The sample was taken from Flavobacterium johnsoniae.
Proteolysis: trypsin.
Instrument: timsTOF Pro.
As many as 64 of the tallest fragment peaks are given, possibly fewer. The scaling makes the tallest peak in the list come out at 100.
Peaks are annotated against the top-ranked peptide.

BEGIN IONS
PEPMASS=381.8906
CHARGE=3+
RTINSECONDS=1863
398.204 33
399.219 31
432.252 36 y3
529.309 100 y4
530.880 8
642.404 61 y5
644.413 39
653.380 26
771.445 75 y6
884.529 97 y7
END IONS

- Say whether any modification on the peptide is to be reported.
  No modifications to list.

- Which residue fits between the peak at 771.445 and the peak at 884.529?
  The match is leucine or isoleucine (L/I): gap 113.084, residue mass 113.084.

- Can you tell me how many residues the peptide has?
  It has 9 residues.

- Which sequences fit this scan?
  MKLEIPKER
Confidence: high, 99%

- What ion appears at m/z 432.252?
  That peak, m/z 432.252, is y3: the last 3 residues (KER), charge 1+.

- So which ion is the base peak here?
  The ion observed at m/z 529.309 is y4. It represents the last 4 residues (PKER), charge 1+.

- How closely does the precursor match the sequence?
  The calculated m/z equals 381.8900; accordingly, the error equals +1.6 ppm.

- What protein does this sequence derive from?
  UvrABC system protein A (BKM63_21685, A0A1J7CK40), residues 600 to 608 (other genes whose proteins hold it: 1).